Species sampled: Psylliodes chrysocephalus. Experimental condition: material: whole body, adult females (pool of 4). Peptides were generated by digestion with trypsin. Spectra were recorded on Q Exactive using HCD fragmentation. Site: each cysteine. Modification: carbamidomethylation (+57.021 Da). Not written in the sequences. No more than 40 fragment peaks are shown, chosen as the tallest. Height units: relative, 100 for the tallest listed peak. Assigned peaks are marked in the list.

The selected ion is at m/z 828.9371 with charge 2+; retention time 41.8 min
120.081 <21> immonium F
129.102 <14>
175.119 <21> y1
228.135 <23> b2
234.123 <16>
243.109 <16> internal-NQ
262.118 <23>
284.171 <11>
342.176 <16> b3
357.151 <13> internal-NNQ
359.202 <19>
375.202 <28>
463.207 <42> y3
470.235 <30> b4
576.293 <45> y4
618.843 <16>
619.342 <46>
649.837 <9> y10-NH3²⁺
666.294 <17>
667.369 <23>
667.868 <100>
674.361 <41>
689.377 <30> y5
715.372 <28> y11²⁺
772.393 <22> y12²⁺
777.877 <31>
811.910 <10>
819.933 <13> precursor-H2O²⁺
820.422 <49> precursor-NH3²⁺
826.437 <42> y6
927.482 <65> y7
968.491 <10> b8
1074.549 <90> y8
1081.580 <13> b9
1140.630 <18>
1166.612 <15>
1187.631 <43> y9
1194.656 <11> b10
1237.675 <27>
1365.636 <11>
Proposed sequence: LNNQLFTHIICQR
Assignment confidence: 99%
Error: +1.8 ppm | Explained intensity: 58% | Taxon: Psylliodes chrysocephalus | Order not fixed by the main ion series: C11-Q12